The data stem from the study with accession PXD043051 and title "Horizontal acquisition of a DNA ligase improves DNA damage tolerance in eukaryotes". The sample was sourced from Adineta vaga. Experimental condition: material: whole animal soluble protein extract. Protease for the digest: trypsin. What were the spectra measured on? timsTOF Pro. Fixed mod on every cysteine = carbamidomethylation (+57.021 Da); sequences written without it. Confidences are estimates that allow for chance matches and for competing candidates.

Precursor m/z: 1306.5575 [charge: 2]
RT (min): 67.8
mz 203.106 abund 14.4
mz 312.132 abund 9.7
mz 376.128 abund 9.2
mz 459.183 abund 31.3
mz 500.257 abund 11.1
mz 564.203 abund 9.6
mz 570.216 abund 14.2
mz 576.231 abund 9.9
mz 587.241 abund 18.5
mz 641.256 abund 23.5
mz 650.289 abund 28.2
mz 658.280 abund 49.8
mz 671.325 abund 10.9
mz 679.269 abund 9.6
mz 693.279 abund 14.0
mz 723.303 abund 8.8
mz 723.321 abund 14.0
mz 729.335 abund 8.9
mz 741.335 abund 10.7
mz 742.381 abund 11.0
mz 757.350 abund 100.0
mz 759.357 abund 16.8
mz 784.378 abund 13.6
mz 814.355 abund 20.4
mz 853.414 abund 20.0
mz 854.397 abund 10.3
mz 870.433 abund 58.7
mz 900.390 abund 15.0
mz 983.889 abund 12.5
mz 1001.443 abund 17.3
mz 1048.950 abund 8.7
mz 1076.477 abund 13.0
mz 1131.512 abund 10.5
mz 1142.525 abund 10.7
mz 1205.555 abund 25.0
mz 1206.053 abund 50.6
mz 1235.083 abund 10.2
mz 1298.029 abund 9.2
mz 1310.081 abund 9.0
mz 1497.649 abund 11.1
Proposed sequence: SNQEQAVITCDFSMTSYCVSER
Assignment confidence: high
PTMs: only the fixed ones | Calculated monoisotopic mass: 2611.0989 Da | Matched intensity: 52% | Neutral mass: 2611.100 Da | Order not shown by the fragments: S1-E4, T9-C10, D11-M14, S16-Y17, C18-R22
Ion assignments: 650.289 is y5, 900.390 is y7, 1001.443 is y8, 459.183 is b4, 587.241 is b5, 658.280 is b6, 757.350 is b7, 870.433 is b8, 1131.512 is b10, 312.132 is b3-H2O, 570.216 is b5-NH3, 641.256 is b6-NH3, 853.414 is b8-NH3